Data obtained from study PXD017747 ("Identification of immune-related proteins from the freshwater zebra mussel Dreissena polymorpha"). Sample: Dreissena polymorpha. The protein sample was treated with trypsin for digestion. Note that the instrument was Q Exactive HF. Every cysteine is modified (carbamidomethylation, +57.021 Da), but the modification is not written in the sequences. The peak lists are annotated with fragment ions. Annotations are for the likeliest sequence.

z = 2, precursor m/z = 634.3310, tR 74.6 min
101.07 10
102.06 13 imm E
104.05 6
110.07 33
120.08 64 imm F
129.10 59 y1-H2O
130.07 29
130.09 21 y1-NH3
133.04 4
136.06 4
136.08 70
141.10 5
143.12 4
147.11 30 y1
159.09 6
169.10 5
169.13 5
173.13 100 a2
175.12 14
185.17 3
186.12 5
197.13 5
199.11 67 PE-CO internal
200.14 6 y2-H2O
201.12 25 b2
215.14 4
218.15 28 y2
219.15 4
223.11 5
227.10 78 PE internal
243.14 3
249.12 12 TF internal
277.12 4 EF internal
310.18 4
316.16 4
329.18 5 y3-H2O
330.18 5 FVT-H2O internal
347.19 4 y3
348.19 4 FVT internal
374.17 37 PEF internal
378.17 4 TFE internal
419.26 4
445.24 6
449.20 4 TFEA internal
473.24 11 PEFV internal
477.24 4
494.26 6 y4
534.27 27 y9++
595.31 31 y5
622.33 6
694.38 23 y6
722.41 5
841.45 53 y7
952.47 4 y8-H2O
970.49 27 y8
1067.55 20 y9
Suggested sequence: SLPEFVTFEAK (99%)
Monoisotopic mass: 1266.6496 Da
Bond coverage: 9 of 10
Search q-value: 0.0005
Residues whose order the peaks leave open: S1-L2